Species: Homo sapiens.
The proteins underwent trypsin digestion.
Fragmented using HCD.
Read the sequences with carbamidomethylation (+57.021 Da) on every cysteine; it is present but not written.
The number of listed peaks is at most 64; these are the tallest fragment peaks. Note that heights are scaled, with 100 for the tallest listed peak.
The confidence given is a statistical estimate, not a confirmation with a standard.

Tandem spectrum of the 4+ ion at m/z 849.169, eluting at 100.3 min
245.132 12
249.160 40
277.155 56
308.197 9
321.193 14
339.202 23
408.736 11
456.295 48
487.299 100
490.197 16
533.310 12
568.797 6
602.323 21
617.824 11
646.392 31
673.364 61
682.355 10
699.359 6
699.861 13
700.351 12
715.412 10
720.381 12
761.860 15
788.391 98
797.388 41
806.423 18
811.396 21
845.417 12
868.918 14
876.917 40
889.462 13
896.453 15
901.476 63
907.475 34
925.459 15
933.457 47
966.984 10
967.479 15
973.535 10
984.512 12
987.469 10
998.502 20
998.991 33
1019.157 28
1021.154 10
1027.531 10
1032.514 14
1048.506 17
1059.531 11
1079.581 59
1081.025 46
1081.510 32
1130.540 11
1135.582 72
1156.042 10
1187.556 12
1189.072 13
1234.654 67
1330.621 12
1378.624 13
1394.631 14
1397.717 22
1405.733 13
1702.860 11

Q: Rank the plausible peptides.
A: LPQPPICTIDVYMIMVKCWM[Oxidation]IDADSRPK (confidence 95%)

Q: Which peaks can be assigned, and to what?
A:
  245.13 int MI
  308.20 int PPI
  321.19 b3-H2O
  339.20 b3
  487.30 y4
  490.20 int CTID
  533.31 b5
  602.32 y5
  646.39 b6
  673.36 y6
  682.36 int PPICTI
  761.86 y12^2+
  788.39 y7
  806.42 b7
  811.40 y13^2+
  876.92 y14^2+
  889.46 b8-H2O
  901.48 y8
  907.48 b8
  933.46 y15^2+
  984.51 y9-CH4SO
  1019.16 y25^3+
  1048.51 y9
  1135.58 b10
  1187.56 y19^2+
  1234.65 b11
  1330.62 y11-CH4SO
  1394.63 y11
  1397.72 b12

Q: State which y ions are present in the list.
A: y4, y5, y6, y7, y8, y9, y11, y12, y13, y14, y15, y19 and y25.

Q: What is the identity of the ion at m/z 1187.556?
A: The peak at m/z 1187.556 is the ion y19^2+, which here means the last 19 residues (DVYMIMVKCWMIDADSRPK), charge 2+.

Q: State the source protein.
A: Epidermal growth factor receptor (EGFR, P00533), residues 933 to 960.

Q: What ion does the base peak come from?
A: The ion observed at m/z 487.299 is y4. It represents the last 4 residues (SRPK), charge 1+.